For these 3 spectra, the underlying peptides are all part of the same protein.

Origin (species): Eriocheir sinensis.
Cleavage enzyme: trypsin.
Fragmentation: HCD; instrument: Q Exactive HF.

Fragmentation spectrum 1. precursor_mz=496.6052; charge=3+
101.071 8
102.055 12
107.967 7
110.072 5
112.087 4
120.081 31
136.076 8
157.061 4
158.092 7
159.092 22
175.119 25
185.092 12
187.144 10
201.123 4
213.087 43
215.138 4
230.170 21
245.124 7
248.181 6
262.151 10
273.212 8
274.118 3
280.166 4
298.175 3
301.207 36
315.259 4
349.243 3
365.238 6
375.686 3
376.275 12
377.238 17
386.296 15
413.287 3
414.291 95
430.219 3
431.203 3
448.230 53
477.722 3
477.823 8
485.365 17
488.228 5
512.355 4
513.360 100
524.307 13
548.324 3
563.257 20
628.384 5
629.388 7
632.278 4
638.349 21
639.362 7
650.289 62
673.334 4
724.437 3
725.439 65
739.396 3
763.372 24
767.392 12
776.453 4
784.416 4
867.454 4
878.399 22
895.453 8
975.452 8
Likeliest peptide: [+229.1629]-ALVPN[+0.9840]ISDWSR
Assignment confidence: high, 99%
Assigned peaks: 175.12 = y1, 262.15 = y2, 448.23 = y3, 563.26 = y4, 650.29 = y5, 763.37 = y6, 878.40 = y7, 975.45 = y8, 488.23 = y8^2+, 301.21 = b1, 414.29 = b2, 513.36 = b3, 725.44 = b5, 158.09 = y1-NH3, 245.12 = y2-NH3, 430.22 = y3-H2O, 431.20 = y3-NH3, 632.28 = y5-H2O, 273.21 = a1, 386.30 = a2, 485.37 = a3, 185.09 = PN[+0.9840]-CO internal, 201.12 = IS internal, 213.09 = PN[+0.9840] internal, 274.12 = WS internal, 112.09 = Imm-R-NH3, 159.09 = Imm-W, 230.17 = tag ion

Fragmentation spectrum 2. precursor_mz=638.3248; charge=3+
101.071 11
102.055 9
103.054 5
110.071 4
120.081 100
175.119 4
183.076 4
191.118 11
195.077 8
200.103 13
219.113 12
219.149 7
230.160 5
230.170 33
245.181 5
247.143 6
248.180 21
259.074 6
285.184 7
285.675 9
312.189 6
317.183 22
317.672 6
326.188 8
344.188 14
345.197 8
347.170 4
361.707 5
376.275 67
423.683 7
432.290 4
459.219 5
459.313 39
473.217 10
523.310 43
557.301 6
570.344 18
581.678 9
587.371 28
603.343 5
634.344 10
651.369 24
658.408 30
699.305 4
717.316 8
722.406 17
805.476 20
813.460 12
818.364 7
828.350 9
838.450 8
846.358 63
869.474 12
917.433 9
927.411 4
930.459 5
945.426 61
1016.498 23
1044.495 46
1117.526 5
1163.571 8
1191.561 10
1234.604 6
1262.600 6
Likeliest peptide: ESNRTEEVVFAQM[+15.9949]K[+229.1629]
Assignment confidence: high, 99%
Assigned peaks: 376.28 = y1, 523.31 = y2, 651.37 = y3, 326.19 = y3^2+, 722.41 = y4, 361.71 = y4^2+, 869.47 = y5, 717.32 = b6, 846.36 = b7, 423.68 = b7^2+, 945.43 = b8, 473.22 = b8^2+, 1044.50 = b9, 1191.56 = b10, 1262.60 = b11, 459.31 = y2-CH4SO, 587.37 = y3-CH4SO, 634.34 = y3-NH3, 317.67 = y3-NH3^2+, 658.41 = y4-CH4SO, 805.48 = y5-CH4SO, 699.31 = b6-H2O, 828.35 = b7-H2O, 927.41 = b8-H2O, 102.06 = a1, 818.36 = a7, 917.43 = a8, 1016.50 = a9, 1163.57 = a10, 1234.60 = a11, 191.12 = FA-CO internal, 200.10 = AQ internal, 219.11 = FA internal, 219.15 = VF-CO internal, 247.14 = VF internal, 347.17 = FAQ internal, 101.07 = Imm-Q, 120.08 = Imm-F, 230.17 = tag ion

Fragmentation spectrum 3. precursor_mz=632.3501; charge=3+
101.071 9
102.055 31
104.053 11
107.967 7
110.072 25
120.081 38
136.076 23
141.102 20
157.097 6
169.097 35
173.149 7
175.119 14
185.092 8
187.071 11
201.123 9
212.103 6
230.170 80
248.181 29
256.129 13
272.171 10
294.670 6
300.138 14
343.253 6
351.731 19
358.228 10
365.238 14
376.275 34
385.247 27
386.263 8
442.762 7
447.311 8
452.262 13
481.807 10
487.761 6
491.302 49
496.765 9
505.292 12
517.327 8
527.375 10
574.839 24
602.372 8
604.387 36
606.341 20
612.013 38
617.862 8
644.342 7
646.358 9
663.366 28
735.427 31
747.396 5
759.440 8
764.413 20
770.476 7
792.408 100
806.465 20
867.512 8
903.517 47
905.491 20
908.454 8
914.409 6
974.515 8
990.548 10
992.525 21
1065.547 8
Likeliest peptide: [+229.1629]-GAFTGEISPAMIK[+229.1629]D
Assignment confidence: high, 99%
Assigned peaks: 491.30 = y2, 604.39 = y3, 735.43 = y4, 806.47 = y5, 903.52 = y6, 452.26 = y6^2+, 990.55 = y7, 358.23 = b2, 505.29 = b3, 606.34 = b4, 663.37 = b5, 792.41 = b6, 905.49 = b7, 992.53 = b8, 974.52 = b8-H2O, 764.41 = a6, 141.10 = PA-CO internal, 157.10 = SP-CO internal, 169.10 = PA internal, 185.09 = SP internal, 187.07 = GE internal, 201.12 = IS internal, 256.13 = SPA internal, 300.14 = PAM internal, 770.48 = PAMIK[+229.1629] internal, 102.06 = Imm-E, 104.05 = Imm-M, 120.08 = Imm-F, 230.17 = tag ion

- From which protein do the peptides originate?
  Triosephosphate isomerase (E2IQA7).

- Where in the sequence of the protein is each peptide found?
  GAFTGEISPAMIKD (72-85), ESNRTEEVVFAQMK (135-148), ALVPNISDWSR (149-159).

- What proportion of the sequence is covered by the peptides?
  39 of its 248 residues (16%).